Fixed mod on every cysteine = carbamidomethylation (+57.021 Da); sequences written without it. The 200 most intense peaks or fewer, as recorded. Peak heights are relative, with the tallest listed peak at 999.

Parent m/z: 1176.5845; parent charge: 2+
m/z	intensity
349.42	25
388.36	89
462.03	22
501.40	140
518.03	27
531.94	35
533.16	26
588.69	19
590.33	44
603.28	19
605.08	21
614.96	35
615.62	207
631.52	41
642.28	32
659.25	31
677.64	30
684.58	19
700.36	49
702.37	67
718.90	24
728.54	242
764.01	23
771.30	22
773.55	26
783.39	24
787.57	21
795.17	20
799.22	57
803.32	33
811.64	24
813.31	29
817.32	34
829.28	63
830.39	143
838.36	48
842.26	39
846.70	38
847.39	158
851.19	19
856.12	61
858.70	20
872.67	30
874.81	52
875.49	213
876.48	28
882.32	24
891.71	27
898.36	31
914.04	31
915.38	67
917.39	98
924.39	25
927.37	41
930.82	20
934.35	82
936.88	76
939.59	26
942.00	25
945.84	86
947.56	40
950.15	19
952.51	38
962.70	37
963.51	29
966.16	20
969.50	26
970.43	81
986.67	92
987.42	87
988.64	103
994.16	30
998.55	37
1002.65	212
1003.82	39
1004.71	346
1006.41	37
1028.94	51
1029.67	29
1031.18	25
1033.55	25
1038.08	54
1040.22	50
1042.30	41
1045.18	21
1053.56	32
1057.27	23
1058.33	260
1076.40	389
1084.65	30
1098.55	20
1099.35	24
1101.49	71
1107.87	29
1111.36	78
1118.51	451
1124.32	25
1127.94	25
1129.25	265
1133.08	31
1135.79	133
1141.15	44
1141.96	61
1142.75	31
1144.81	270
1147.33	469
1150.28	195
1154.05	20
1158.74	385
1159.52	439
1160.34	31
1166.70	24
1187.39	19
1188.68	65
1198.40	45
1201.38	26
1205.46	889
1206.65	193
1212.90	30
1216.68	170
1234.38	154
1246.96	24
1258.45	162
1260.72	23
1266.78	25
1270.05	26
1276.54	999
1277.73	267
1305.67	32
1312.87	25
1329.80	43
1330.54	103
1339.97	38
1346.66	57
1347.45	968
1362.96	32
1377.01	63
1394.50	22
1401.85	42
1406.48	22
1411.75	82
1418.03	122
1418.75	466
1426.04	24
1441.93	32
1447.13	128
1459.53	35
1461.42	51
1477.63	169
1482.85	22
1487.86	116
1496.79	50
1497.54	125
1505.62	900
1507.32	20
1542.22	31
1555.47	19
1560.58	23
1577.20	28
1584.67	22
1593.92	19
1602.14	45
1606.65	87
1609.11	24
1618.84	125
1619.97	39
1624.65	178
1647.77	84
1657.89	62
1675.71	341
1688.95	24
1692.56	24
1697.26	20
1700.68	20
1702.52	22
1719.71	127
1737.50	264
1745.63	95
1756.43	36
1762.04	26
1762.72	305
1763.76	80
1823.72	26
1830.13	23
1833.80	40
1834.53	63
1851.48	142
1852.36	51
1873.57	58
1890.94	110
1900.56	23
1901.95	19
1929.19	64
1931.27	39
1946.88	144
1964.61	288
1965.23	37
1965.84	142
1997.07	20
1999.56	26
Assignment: NYALQSGLSAAASNEM[+15.9949]LNLVNR (near certain, 99%)
Precursor error: +0.2 ppm; Bonds covered: 17 of 21; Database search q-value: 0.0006; Neutral mass: 2351.154 Da; Residues whose order the peaks leave open: N1-A3, V20-R22
Fragment matches: 501.40 [y4+], 728.54 [y6+], 875.49 [y7+], 1004.71 [y8+], 1118.51 [y9+], 1205.46 [y10+], 1276.54 [y11+], 1347.45 [y12+], 1418.75 [y13+], 1505.62 [y14+], 1618.84 [y15+], 1675.71 [y16+], 1762.72 [y17+], 1890.94 [y18+], 945.84 [y18++], 1002.65 [y19++], 462.03 [b4+], 847.39 [b8+], 934.35 [b9+], 1076.40 [b11+], 1147.33 [b12+], 1234.38 [b13+], 1477.63 [b15+], 1624.65 [b16+], 1737.50 [b17+], 1964.61 [b19+], 1258.45 [y11-H2O+], 659.25 [b6-H2O+], 830.39 [b8-NH3+], 917.39 [b9-NH3+], 1058.33 [b11-H2O+], 1459.53 [b15-H2O+], 1606.65 [b16-H2O+], 1719.71 [b17-H2O+], 1833.80 [b18-H2O+], 1946.88 [b19-H2O+], 987.42 [b10-H2O+ or y8-NH3+], 1330.54 [b14-H2O+ or y12-NH3+], 876.48 [y7+ isotope], 1206.65 [y10+ isotope], 1277.73 [y11+ isotope], 1619.97 [y15+ isotope], 1763.76 [y17+ isotope]

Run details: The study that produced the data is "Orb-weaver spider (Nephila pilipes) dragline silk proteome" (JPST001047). Derived from Nephila pilipes. Sample details: material: dragline silk. Digestion was done with trypsin. The data come from LTQ Orbitrap. Expect fragment mass errors of up to 0.5 m/z.